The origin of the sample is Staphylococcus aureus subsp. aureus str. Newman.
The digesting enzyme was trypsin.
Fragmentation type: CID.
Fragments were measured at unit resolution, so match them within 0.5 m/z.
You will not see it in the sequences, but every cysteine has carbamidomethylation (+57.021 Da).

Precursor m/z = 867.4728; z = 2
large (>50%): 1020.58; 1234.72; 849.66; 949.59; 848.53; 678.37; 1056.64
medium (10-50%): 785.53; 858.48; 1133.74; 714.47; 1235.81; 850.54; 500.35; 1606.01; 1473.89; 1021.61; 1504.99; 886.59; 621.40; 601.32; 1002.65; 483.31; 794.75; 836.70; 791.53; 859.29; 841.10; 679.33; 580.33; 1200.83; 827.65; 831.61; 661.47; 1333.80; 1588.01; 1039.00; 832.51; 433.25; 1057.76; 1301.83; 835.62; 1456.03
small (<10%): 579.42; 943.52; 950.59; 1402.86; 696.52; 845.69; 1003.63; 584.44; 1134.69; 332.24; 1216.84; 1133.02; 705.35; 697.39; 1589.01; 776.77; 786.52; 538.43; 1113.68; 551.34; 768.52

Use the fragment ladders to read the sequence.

Precursor m/z 867.4728 at 2+ works out to 1732.931 Da neutral mass.

With water plus a proton (19.018) as the starting point, the y ladder from the C-terminus reads:
y(n) 332.24: +313.22 = a stretch that the mass alone does not identify
y(n) 433.25: +101.01 = T
y(n) 621.40: +188.15 = a gap that may be G + M, or S + T (this step gives no order)
y(n) 678.37: +56.97 = G
y(n) 791.53: +113.16 = L/I
y(n) 848.53: +57.00 = G
y(n) 949.59: +101.06 = T
y(n) 1020.58: +70.99 = A
y(n) 1133.74: +113.16 = L/I
y(n) 1234.72: +100.98 = T
y(n) 1333.80: +99.08 = V
y(n) 1504.99: +171.19 = a gap that may be G + N (this step gives no order)
y(n) 1606.01: +101.02 = T
Subtract the last y ion from the whole peptide (MH+): 127.93 = K/Q

We read the b series from the N-terminus, starting from a proton (1.007):
b(n) 500.35: +499.34 = a stretch that the mass alone does not identify
b(n) 601.32: +100.97 = T
b(n) 714.47: +113.15 = L/I
b(n) 785.53: +71.06 = A
b(n) 886.59: +101.06 = T
b(n) 943.52: +56.93 = G
b(n) 1056.64: +113.12 = L/I
b(n) 1113.68: +57.04 = G
b(n) 1200.83: +87.15 = S
b(n) 1301.83: +101.00 = T
b(n) 1402.86: +101.03 = T
b(n) 1473.89: +71.03 = A
Last b -> MH+ - H2O (whole peptide): 242.04 = a gap that may be E + L/I, or K/Q + N (this step gives no order)

These steps get as far as (K/Q)T[gap 171.19]VTLATGLGSTTA[gap 242.04], leaving the gaps open. L = Leu or Ile.

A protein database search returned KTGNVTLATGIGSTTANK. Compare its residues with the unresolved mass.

171.19 = GN (calculated 171.064)
242.04 = NK (calculated 242.138)
Whole peptide: calculated 1732.932 Da, measured 1732.931.

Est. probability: 99%
Ions assigned: 332.24 is y3, 433.25 is y4, 621.40 is y6, 678.37 is y7, 791.53 is y8, 848.53 is y9, 949.59 is y10, 1020.58 is y11, 1133.74 is y12, 1234.72 is y13, 1333.80 is y14, 1504.99 is y16, 1606.01 is y17, 500.35 is b5, 601.32 is b6, 714.47 is b7, 785.53 is b8, 886.59 is b9, 943.52 is b10, 1056.64 is b11, 1113.68 is b12, 1200.83 is b13, 1301.83 is b14, 1402.86 is b15, 1473.89 is b16, 661.47 is y7-NH3, 483.31 is b5-NH3, 584.44 is b6-NH3, 696.52 is b7-H2O, 768.52 is b8-NH3, 858.48 is precursor-H2O++, 679.33 is y7 isotope, 786.52 is b8 isotope, 950.59 is y10 isotope, 1021.61 is y11 isotope, 1057.76 is b11 isotope, 1134.69 is y12 isotope, 1235.81 is y13 isotope